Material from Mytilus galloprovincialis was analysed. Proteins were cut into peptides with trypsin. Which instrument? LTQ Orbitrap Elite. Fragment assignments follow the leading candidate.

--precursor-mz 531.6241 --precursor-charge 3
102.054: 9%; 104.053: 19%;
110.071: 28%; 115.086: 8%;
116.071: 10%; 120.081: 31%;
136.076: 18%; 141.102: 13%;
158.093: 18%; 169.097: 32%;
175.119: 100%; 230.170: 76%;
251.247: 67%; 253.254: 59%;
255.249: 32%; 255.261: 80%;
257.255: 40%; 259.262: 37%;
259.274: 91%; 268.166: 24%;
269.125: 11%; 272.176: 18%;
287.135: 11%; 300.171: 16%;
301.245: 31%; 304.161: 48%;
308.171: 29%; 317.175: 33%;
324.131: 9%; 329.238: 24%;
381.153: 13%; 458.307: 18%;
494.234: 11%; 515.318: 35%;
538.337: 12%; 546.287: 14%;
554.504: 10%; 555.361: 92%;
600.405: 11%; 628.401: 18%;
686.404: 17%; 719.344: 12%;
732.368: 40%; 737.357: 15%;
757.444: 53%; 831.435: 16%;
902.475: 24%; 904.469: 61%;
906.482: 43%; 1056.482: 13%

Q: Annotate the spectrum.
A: imm(M) 104.053, imm(H) 110.071, y1-NH3 158.093, y1 175.119, internal-PAV 268.166, b3 308.171, internal-HAD 324.131, internal-GHAD 381.153, y4 458.307, b5 494.234, y5-NH3 538.337, y5 555.361, y6 686.404, b8-H2O 719.344, b8 737.357, y7 757.444

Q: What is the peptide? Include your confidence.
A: IGHADVGSVAMPAVLR
Match confidence: secure

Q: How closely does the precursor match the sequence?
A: 0.0 ppm, based on a calculated m/z of 531.6241.

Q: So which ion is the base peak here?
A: It is y1 at m/z 175.119: the last residue (R), charge 1+.

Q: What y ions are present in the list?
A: y1, y4, y5, y6 and y7.